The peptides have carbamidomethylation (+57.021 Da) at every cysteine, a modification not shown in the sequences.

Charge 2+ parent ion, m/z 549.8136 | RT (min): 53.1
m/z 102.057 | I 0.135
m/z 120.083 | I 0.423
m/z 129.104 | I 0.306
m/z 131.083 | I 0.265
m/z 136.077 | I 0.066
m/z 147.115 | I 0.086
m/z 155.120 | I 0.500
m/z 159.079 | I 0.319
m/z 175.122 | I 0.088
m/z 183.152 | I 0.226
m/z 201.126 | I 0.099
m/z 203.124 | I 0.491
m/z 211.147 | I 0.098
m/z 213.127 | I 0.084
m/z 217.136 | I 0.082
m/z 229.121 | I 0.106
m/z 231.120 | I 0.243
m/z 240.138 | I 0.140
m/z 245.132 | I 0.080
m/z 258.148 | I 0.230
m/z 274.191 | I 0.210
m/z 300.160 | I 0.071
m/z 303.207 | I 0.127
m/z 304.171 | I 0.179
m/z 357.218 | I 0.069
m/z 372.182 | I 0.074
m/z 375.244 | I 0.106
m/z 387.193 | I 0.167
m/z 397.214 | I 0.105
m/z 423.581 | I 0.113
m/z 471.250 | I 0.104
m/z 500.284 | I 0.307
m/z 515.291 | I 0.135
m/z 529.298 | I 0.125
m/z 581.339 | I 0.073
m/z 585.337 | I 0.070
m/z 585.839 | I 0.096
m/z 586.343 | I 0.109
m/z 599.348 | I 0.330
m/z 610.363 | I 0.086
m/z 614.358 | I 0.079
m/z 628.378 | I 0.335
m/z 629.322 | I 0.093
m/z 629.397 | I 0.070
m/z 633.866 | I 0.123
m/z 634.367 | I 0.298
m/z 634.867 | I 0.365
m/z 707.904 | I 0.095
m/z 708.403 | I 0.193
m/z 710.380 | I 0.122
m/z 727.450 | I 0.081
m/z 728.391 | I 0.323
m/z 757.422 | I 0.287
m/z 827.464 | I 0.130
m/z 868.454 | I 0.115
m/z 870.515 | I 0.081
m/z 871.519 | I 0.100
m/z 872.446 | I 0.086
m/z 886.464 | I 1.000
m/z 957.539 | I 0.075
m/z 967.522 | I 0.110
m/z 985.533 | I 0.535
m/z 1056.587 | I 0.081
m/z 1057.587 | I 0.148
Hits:
1) GISLEVIDPR - weak
2) GLSLEVIDPR - weak
Precursor neutral mass: 1097.613 Da
Peaks accounted for, assuming the first:
ion	m/z
imm. E	102.057
y1	175.122
b3-H2O	240.138
b3	258.148
y4	500.284
b6-H2O	581.339
b6	599.348
y6-H2O	710.380
y6	728.391
b8	827.464

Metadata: Sample conditions: material: bacterial cells; medium: meat simulation medium; time: exponential growth phase. Peptides were generated by digestion with trypsin. Instrument: Q Exactive HF-X (fragmentation by HCD).